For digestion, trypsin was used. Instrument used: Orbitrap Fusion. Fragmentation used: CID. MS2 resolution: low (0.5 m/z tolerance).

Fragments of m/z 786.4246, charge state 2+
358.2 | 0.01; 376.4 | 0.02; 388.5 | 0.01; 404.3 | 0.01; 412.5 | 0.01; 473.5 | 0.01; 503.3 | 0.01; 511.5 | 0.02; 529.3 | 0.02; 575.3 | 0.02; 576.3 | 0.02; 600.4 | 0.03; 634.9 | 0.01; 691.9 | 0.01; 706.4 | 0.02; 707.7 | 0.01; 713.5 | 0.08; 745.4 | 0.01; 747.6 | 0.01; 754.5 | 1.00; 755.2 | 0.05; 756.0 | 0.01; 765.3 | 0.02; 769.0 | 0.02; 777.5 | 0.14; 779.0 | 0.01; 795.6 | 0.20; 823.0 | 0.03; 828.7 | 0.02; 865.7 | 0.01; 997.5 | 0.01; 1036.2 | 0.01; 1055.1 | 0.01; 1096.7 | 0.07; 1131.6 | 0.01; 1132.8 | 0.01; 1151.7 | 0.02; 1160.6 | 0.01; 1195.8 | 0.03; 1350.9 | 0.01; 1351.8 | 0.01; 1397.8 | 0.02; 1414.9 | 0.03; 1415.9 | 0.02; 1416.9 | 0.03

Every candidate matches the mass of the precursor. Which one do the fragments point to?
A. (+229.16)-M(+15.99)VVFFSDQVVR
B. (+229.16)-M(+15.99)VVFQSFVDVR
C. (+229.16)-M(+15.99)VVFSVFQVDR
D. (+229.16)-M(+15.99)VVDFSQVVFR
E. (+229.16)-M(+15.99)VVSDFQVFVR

Answer: E
Matched fragment ions of the b and y series: 5 for A, 6 for B, 6 for C, 6 for D and 8 for E.

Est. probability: 0.99
Assigned peaks: 575.3 is b3, 795.6 is y6, 1096.7 is y9, 1151.7 is b8, 1195.8 is y10, 1397.8 is b10